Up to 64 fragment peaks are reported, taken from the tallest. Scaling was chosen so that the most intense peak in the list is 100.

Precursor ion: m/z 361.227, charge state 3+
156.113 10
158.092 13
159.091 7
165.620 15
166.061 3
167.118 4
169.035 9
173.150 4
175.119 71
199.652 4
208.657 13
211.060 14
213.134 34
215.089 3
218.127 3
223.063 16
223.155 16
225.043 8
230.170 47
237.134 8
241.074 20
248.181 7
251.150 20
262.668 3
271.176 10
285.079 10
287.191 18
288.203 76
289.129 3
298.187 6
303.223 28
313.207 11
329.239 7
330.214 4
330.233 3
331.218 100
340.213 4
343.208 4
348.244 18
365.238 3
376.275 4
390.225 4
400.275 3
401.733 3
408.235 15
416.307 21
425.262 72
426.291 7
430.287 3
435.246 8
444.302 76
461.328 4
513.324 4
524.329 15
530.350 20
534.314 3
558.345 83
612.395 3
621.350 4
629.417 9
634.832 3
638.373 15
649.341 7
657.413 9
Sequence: [+229.1629]-SQLVHIR (outside chance); else [+229.1629]-SQLVIHR (outside chance); else [+229.1629]-SQIVLHR (outside chance)
Fragment assignments (first sequence): 158.092: y1-NH3, 175.119: y1, 213.134: y3 2+, 230.170: cleaved tag, 262.668: y4 2+, 271.176: y2-NH3, 288.203: y2, 408.235: y3-NH3, 425.262: y3, 524.329: y4, 530.350: a3, 558.345: b3, 629.417: a4, 657.413: b4

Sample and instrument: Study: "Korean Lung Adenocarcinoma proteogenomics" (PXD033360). Species: Homo sapiens. Sample details: material: lung tissue; clinical group: never-smoker lung adenocarcinoma without EGFR or ALK alteration; extract: tryptic peptides, high-pH reversed-phase fraction, global proteome; fraction: 6. The proteins had been digested by trypsin. Spectra from Q Exactive, fragmentation method HCD.